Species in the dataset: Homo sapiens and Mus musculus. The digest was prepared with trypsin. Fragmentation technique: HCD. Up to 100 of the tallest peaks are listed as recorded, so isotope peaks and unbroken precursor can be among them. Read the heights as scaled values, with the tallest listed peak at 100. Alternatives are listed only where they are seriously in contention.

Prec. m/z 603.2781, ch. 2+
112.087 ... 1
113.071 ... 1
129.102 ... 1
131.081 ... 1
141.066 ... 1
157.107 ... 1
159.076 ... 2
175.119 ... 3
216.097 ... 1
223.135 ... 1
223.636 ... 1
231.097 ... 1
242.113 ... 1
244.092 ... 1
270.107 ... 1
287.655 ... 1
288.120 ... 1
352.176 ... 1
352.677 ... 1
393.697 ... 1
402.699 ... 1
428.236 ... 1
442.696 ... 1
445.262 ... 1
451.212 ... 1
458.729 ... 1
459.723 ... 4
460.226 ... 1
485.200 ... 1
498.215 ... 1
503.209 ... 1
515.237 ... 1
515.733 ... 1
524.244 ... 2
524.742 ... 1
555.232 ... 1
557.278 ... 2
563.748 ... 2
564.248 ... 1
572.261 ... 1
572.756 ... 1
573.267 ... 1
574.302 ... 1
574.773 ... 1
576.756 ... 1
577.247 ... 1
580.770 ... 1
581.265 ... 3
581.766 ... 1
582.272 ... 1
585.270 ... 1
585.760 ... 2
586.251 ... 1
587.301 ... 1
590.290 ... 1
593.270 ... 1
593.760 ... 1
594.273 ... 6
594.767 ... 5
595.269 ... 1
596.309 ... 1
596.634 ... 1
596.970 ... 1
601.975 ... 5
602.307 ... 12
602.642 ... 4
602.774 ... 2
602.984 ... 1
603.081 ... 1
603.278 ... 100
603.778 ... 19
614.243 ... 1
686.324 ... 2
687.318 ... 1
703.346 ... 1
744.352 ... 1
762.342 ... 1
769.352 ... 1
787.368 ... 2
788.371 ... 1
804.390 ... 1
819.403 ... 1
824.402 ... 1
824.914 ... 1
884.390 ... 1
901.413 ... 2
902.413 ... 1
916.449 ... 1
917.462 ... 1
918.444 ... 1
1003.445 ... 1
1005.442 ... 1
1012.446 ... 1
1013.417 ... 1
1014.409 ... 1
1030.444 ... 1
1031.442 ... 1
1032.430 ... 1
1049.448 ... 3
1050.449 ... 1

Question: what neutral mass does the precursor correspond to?
M = (m/z − 1.00728) × 2 = 1204.542 Da.

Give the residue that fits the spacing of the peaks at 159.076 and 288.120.
The gap equals 129.044 and corresponds to glutamate (E), which has a residue mass of 129.043.

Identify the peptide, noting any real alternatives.
1. GTENTEENRR (prob. 99%)

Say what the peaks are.
| m/z | ion |
|---|---|
| 112.087 | imm(R-NH3) |
| 131.081 | a2+ |
| 141.066 | b2-H2O+ |
| 157.107 | y1-H2O+ |
| 159.076 | b2+ |
| 175.119 | y1+ |
| 216.097 | int. NT |
| 231.097 | int. TE |
| 244.092 | int. EN |
| 270.107 | b3-H2O+ |
| 288.120 | b3+ |
| 352.176 | y5++ |
| 352.677 | y5++ 13C |
| 393.697 | y6-H2O++ |
| 402.699 | y6++ |
| 428.236 | y3-NH3+ |
| 445.262 | y3+ |
| 451.212 | y7-NH3++ |
| 459.723 | y7++ |
| 460.226 | y7++ 13C |
| 485.200 | b5-H2O+ |
| 503.209 | b5+ |
| 515.237 | y8-H2O++ |
| 515.733 | y8-NH3++ |
| 524.244 | y8++ |
| 524.742 | y8++ 13C |
| 557.278 | y4-NH3+ |
| 574.302 | y4+ |
| 574.773 | y9++ |
| 594.273 | p-H2O++ |
| 594.767 | p-NH3++ |
| 595.269 | p-NH3++ 13C |
| 603.278 | p++ |
| 603.778 | p++ 13C |
| 614.243 | b6-H2O+ |
| 686.324 | y5-NH3+ |
| 703.346 | y5+ |
| 787.368 | y6-NH3+ |
| 788.371 | y6-NH3+ 13C |
| 804.390 | y6+ |
| 901.413 | y7-NH3+ |
| 902.413 | y7-NH3+ 13C |
| 918.444 | y7+ |
| 1003.445 | a9+ |
| 1013.417 | b9-H2O+ |
| 1030.444 | y8-NH3+ |
| 1031.442 | b9+ |